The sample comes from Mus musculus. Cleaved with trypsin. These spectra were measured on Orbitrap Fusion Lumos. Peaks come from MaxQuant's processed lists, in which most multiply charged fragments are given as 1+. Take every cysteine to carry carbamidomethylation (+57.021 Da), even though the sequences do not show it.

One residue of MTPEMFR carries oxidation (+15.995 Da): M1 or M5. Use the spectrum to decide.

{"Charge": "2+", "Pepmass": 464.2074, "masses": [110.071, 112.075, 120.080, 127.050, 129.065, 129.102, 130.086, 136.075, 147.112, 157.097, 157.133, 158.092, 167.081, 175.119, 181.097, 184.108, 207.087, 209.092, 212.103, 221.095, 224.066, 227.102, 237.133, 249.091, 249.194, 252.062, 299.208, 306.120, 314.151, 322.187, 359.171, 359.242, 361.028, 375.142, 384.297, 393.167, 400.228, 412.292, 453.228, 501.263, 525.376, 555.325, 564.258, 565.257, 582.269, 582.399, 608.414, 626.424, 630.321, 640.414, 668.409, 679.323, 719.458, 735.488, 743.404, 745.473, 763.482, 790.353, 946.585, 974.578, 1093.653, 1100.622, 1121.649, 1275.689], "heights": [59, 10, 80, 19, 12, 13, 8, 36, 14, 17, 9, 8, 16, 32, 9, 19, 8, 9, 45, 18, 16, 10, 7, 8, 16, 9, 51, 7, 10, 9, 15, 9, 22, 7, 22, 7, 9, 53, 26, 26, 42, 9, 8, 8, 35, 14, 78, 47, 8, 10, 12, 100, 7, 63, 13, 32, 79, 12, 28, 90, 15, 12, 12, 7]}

Result: site M1, M(+15.99)TPEMFR. For y3+ at 453.228, y4+ at 582.269 and y5+ at 679.323, M1 gives a match and placement on M5 gives none.

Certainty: firm
Fragment annotation: 175.119 [y1+ +R], 322.187 [y2+ +F], 453.228 [y3+ +M], 582.269 [y4+ +E], 679.323 [y5+ +P], 249.091 [b2+ +M(+15.99)T], 158.092 [y1-NH3+], 564.258 [y4-H2O+], 221.095 [a2+], 120.080 [immonium F]